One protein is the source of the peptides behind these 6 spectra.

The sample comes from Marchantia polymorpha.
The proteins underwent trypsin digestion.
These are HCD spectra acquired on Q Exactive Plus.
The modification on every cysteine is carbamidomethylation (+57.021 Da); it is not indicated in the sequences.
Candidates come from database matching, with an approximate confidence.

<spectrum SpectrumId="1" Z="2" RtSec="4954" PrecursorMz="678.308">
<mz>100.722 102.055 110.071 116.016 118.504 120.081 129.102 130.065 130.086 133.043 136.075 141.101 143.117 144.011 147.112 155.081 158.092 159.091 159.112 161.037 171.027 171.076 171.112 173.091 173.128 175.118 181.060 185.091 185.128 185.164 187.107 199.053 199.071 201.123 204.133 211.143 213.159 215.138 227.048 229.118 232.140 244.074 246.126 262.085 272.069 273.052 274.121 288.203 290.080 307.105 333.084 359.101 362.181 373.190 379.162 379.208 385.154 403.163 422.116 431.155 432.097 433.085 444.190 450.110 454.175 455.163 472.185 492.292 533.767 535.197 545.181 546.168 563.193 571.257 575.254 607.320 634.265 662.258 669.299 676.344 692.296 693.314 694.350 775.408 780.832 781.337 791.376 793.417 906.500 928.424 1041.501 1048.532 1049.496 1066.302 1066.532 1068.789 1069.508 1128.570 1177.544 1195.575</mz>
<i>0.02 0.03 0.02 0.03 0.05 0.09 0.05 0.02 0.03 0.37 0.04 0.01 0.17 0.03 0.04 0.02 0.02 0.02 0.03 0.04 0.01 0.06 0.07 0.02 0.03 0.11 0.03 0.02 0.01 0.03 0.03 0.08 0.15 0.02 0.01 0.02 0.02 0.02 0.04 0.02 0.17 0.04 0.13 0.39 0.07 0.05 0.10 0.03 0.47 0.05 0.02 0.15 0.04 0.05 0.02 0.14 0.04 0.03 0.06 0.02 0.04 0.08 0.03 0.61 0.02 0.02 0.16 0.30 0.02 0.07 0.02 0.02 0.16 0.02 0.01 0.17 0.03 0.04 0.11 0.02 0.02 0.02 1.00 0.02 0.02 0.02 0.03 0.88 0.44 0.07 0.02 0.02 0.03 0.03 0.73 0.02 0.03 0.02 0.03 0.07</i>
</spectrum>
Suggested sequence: CECLVSDIFGR
Chance of being right: 99%
Fragment ions: y6 = 694.350 | y7 = 793.417 | y9 = 1066.532 | b3 = 450.110 | b2 = 290.080 | y8 = 906.500 | a2 = 262.085 | a1 = 133.043 | y4 = 492.292 | y2 = 232.140 | y5 = 607.320 | b4 = 563.193 | y3 = 379.208 | internal CL-28 = 246.126 | prec-18^2 = 669.299 | y1 = 175.118 | internal CL = 274.121 | imm F = 120.081 | y10 = 1195.575 | a4 = 535.197 | b2-18 = 272.069 | a3 = 422.116 | internal CLV = 373.190 | b3-18 = 432.097 | y3-17 = 362.181 | internal ECL-18 = 385.154 | b5 = 662.258 | y9-17 = 1049.496 | internal VS-28 = 159.112 | internal VS = 187.107 | a5 = 634.265 | imm E = 102.055 | internal LV-28 = 185.164 | internal ECL = 403.163 | internal DI-28 = 201.123 | y7-18 = 775.408 | y6-18 = 676.344 | internal DI = 229.118 | b4-18 = 545.181 | y9^2 = 533.767 | y1-17 = 158.092 | internal LV = 213.159

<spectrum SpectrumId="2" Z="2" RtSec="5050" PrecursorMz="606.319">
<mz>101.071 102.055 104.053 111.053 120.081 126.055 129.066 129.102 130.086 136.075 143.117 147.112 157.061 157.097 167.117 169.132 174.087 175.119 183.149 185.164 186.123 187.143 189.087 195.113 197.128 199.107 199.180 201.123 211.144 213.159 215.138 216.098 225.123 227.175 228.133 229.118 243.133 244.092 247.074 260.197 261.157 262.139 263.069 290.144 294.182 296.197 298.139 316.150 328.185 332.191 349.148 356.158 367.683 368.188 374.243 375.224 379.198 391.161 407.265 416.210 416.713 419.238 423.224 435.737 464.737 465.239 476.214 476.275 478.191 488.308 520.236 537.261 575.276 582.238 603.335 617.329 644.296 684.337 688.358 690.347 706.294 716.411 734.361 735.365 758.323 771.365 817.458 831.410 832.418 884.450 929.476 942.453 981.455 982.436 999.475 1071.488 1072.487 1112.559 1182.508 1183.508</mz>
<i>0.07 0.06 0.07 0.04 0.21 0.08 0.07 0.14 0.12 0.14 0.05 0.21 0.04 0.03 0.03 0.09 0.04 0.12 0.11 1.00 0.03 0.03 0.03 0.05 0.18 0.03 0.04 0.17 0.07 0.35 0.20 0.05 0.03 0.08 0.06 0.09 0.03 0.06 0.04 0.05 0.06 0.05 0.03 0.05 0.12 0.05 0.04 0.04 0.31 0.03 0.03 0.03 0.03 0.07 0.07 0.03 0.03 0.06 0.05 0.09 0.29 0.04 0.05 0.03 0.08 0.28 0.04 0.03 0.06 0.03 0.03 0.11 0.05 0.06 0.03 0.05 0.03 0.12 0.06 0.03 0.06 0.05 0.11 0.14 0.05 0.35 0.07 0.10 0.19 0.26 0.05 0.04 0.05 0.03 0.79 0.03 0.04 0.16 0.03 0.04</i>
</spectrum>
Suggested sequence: VLDLSFNEFK
Chance of being right: 99%
Fragment ions: a2 = 185.164 | y8 = 999.475 | y6 = 771.365 | b2 = 213.159 | b3 = 328.185 | y7 = 884.450 | y1 = 147.112 | imm F = 120.081 | internal LS = 201.123 | y9 = 1112.559 | y1-18 = 129.102 | y1-17 = 130.086 | y2 = 294.182 | y5 = 684.337 | y4 = 537.261 | internal LD = 229.118 | imm E = 102.055 | internal NE = 244.092 | internal FNE = 391.161 | internal SFNE = 478.191 | internal NE-28 = 216.098 | y3 = 423.224 | internal DLS-18 = 298.139 | internal DLS = 316.150 | internal SFN = 349.148 | y4-17 = 520.236

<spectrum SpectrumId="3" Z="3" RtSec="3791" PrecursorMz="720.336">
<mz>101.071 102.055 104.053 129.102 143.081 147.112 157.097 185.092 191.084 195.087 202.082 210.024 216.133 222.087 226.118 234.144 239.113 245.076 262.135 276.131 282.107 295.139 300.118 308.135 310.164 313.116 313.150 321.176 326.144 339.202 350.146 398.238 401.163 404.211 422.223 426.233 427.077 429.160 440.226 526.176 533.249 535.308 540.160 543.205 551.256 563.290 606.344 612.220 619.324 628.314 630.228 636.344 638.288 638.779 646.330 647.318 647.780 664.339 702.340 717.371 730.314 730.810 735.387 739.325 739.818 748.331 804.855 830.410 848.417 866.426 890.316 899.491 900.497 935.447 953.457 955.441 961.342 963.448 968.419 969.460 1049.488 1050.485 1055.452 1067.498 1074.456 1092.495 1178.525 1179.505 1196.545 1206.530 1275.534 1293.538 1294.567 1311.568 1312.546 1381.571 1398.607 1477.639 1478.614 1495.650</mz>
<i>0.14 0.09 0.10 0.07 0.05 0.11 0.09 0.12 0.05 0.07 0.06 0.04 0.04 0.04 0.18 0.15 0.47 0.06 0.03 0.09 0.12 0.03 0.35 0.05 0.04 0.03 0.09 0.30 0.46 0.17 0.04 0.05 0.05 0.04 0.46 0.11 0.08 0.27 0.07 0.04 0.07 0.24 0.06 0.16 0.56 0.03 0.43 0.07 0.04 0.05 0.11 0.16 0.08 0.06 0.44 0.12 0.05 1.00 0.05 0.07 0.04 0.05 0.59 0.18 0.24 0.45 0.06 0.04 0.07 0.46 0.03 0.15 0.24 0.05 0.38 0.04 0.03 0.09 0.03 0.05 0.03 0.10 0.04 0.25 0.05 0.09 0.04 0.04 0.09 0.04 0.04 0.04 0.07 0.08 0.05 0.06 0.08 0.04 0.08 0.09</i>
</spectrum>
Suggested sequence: THSPQLPSDENSMEALTSSK
Chance of being right: 99%
Fragment ions: b6 = 664.339 | y7 = 735.387 | b5 = 551.256 | b2 = 239.113 | y4 = 422.223 | b3 = 326.144 | y8 = 866.426 | y14^2 = 748.331 | b6-18 = 646.330 | y6 = 606.344 | y9 = 953.457 | internal PSD = 300.118 | y3 = 321.176 | internal PSDE = 429.160 | y10 = 1067.498 | y5 = 535.308 | y14-17^2 = 739.818 | internal PQ = 226.118 | y14-18^2 = 739.325 | internal PQL = 339.202 | a6 = 636.344 | internal PSDEN = 543.205 | y2 = 234.144 | imm Q = 101.071 | internal SP = 185.092 | internal PSD-18 = 282.107 | b6-17 = 647.318 | internal SPQL = 426.233 | y1 = 147.112 | imm M = 104.053 | internal SPQ = 313.150 | b5^2 = 276.131 | y11 = 1196.545 | imm E = 102.055 | b10 = 1092.495 | internal SP-28 = 157.097 | b9 = 963.448 | y14 = 1495.650 | y12 = 1311.568 | y13 = 1398.607 | b12-18^2 = 638.288 | y14-17 = 1478.614 | y1-18 = 129.102 | b8 = 848.417 | y7-18 = 717.371 | b5-18 = 533.249 | b12-17^2 = 638.779 | internal DE = 245.076 | y13-17 = 1381.571 | internal NS = 202.082 | y9-18 = 935.447 | y12-17^2 = 647.780 | b3-18 = 308.135 | y11-17 = 1179.505 | b8-18 = 830.410 | y4-18 = 404.211 | b11 = 1206.530 | y11-18 = 1178.525 | y2-18 = 216.133 | y14-18 = 1477.639 | internal SPQ-18 = 295.139 | y10-18 = 1049.488

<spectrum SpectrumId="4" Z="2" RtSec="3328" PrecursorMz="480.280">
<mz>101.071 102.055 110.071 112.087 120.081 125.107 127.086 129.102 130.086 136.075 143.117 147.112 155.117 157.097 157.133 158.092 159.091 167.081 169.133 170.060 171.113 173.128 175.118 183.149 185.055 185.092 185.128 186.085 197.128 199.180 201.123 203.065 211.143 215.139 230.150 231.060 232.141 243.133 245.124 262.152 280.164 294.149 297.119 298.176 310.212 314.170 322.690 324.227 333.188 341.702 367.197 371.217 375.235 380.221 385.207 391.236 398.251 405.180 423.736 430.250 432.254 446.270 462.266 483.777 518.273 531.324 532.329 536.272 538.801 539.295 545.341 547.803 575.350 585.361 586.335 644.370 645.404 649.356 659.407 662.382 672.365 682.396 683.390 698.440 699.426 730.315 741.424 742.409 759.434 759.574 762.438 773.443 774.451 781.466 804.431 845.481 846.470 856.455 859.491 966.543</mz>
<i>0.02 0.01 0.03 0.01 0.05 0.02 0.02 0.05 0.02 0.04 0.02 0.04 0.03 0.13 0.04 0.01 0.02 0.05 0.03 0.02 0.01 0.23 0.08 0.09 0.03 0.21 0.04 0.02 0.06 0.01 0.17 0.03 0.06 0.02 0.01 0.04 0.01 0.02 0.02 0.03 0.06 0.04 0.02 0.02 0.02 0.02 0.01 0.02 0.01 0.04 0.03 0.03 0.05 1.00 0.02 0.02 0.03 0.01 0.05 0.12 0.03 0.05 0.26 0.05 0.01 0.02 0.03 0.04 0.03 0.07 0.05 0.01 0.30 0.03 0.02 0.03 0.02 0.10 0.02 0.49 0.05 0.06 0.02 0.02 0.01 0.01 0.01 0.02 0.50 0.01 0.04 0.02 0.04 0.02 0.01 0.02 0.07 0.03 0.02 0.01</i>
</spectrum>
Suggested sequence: LSPSLSLSR
Chance of being right: 99%
Fragment ions: y7^2 = 380.221 | y7 = 759.434 | y6 = 662.382 | y5 = 575.350 | y4 = 462.266 | a2 = 173.128 | internal SP = 185.092 | b2 = 201.123 | internal SP-28 = 157.097 | y1 = 175.118 | y8 = 846.470 | b3-18 = 280.164 | internal SP-18 = 167.081 | y8^2 = 423.736 | y3 = 375.235 | y7-18^2 = 371.217 | y6-18 = 644.370 | y2 = 262.152 | b4-18 = 367.197 | b3 = 298.176 | b4 = 385.207 | y7-17 = 742.409 | y2-17 = 245.124 | y7-18 = 741.424 | y1-17 = 158.092 | y6-18^2 = 322.690 | imm R-17 = 112.087

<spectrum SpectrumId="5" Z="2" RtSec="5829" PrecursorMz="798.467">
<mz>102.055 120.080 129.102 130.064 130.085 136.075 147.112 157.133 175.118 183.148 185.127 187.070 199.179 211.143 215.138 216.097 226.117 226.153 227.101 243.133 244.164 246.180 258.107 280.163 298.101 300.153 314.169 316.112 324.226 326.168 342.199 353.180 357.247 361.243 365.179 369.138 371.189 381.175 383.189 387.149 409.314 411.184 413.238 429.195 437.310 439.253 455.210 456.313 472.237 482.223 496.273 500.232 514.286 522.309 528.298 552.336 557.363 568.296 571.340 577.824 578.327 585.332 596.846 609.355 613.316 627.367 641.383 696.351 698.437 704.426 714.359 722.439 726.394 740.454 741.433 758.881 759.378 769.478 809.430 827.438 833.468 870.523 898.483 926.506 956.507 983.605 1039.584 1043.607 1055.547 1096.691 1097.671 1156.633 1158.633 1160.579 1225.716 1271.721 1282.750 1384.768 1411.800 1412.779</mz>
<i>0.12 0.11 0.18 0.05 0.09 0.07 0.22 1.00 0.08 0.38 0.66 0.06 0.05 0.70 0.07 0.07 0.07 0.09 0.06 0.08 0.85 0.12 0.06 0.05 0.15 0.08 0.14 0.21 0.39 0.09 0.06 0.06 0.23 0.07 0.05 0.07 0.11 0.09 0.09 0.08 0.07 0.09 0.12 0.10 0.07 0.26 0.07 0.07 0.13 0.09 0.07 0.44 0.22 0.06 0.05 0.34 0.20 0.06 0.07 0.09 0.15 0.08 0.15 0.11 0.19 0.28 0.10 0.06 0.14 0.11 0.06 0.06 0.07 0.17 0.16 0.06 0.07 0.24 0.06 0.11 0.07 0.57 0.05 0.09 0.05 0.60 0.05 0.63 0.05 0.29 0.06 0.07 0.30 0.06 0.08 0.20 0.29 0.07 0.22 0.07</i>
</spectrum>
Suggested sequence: AIEGEILTALEVIPK
Chance of being right: 99%
Fragment ions: a2 = 157.133 | y2 = 244.164 | internal IP = 211.143 | b2 = 185.127 | y9 = 983.605 | y8 = 870.523 | b5 = 500.232 | internal IP-28 = 183.148 | y10 = 1096.691 | y12 = 1282.750 | internal EVIP = 439.253 | y7 = 769.478 | y3 = 357.247 | y13 = 1411.800 | y1 = 147.112 | internal EGE = 316.112 | b6 = 613.316 | y1-18 = 129.102 | internal EGE-18 = 298.101 | b3 = 314.169 | y6 = 698.437 | a5 = 472.237 | imm E = 102.055 | internal GEIL = 413.238 | b4 = 371.189 | b8 = 827.438 | internal IEGE = 429.195 | y1-17 = 130.085 | b5-18 = 482.223 | y2-18 = 226.153 | internal IE = 243.133 | internal IEG = 300.153 | b7 = 726.394 | y4 = 456.313 | internal LT = 215.138 | internal EG = 187.070 | internal LEV = 342.199 | b8-18 = 809.430 | b4-18 = 353.180 | b9 = 898.483

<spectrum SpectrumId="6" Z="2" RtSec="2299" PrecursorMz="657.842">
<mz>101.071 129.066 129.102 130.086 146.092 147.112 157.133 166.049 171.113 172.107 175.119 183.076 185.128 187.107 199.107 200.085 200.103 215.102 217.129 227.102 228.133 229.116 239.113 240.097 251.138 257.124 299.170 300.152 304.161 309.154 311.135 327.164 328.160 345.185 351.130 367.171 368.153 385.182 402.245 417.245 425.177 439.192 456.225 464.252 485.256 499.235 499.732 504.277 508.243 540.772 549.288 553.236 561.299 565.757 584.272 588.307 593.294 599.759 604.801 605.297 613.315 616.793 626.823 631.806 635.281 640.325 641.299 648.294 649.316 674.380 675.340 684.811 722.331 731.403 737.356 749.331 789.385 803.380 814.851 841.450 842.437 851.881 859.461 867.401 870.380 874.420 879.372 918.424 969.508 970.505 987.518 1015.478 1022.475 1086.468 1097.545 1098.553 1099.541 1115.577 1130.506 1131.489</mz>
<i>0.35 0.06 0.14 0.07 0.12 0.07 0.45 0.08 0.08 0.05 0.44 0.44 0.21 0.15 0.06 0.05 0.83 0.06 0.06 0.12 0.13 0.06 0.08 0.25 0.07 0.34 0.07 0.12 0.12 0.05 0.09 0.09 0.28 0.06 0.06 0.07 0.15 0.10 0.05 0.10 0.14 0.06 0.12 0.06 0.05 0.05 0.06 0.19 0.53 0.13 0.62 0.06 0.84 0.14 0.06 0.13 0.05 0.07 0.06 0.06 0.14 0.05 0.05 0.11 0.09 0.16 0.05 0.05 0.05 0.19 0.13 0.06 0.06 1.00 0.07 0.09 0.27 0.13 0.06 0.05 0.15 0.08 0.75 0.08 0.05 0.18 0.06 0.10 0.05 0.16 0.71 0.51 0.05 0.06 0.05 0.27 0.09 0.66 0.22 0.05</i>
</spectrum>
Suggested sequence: AQQQQGLGSLER
Chance of being right: 99%
Fragment ions: y7 = 731.403 | y5 = 561.299 | b2 = 200.103 | y8 = 859.461 | y9 = 987.518 | y10 = 1115.577 | y10-18^2 = 549.288 | b2-17 = 183.076 | y1 = 175.119 | imm Q = 101.071 | internal QQ = 257.124 | b3 = 328.160 | y10-17 = 1098.553 | y4 = 504.277 | y6 = 674.380 | y8-17 = 842.437 | y11-18^2 = 613.315 | internal GLG = 228.133 | y2 = 304.161 | internal QQQ = 385.182 | y3 = 417.245 | b3-17 = 311.135 | internal GL = 171.113 | b7-17 = 737.356 | internal QGL = 299.170 | b4-17 = 439.192 | b5 = 584.272 | a2 = 172.107 | y9-18^2 = 485.256 | y8-18 = 841.450 | b6 = 641.299 | y9-18 = 969.508

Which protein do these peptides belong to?
Ig-like domain-containing protein (MARPO_0023s0068, A0A2R6XCJ3).